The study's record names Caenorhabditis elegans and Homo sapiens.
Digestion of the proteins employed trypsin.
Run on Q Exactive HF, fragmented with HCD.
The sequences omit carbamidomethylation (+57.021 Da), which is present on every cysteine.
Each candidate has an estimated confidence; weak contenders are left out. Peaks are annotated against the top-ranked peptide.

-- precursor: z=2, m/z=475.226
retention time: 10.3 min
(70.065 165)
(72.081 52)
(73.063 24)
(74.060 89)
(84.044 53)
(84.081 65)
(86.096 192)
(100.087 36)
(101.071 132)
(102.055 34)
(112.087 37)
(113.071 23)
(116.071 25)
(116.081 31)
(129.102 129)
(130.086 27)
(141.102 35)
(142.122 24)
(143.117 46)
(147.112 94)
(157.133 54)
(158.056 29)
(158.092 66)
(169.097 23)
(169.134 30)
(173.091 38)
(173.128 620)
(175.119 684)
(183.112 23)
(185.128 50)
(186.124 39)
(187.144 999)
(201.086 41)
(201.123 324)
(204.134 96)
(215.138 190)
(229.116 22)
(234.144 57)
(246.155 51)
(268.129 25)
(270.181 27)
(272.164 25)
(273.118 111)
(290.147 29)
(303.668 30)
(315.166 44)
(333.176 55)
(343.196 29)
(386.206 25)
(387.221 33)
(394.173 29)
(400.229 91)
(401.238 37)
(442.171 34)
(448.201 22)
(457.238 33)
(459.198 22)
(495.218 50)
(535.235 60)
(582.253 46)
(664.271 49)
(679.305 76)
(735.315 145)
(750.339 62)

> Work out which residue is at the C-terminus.
The residue is lysine (K).

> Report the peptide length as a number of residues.
The peptide is 9 residues long.

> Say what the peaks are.
mz,ion
147.112,y1+
204.134,y2+
333.176,y3+
448.201,y4+
535.235,y5+
664.271,y6+
735.315,y7+
215.138,b2+
129.102,y1-H2O+
130.086,y1-NH3+
186.124,y2-H2O+
315.166,y3-H2O+
74.060,a1+
187.144,a2+
84.044,E-H2O immonium
84.081,K-NH3 immonium
86.096,L/I immonium
102.055,E immonium

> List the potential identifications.
TLAESDEGK
Chance of being right: 0.99

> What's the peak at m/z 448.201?
Identity of m/z 448.201: y4+ - the last 4 residues (DEGK), charge 1+.

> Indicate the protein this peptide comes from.
Nuclear cap-binding protein subunit 1 (NCBP1, Q09161, Homo sapiens), residues 575 to 583.

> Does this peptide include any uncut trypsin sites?
The peptide contains none.

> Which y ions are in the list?
y1, y2, y3, y4, y5, y6 and y7.